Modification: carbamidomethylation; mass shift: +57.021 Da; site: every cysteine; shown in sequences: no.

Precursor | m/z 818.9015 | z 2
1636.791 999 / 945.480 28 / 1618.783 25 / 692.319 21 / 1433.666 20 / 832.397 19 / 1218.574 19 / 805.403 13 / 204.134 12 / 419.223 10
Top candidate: SRDTCIVISGESGAGK
Match confidence: 90%
Mods: only the fixed ones; Formula: C65H113N21O26S; Theoretical neutral mass: 1635.7886 Da; Matched intensity: 98%; Backbone bonds with an ion: 4 of 15; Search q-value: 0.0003; From protein: Unconventional myosin-Ig (Myo1g, Q5SUA5); Protein positions: 99-114; Observed mass: 1635.788 Da
Assigned peaks:
1636.791 999 = precursor / 945.480 28 = b8 / 1618.783 25 = ? / 692.319 21 = y8 / 1433.666 20 = b14 / 832.397 19 = b7 / 1218.574 19 = b11 / 805.403 13 = y9 / 204.134 12 = y2 / 419.223 10 = y5

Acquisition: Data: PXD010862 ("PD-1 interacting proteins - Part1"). Organism(s): Mus musculus. Recorded for this sample: material: CD4+ effector T cells; extract: Strep-Tactin affinity purification of PD-1 complexes. Protease: trypsin. Instrument used: Orbitrap Fusion Lumos. Charge deconvolution was applied to those fragments whose charge was readable.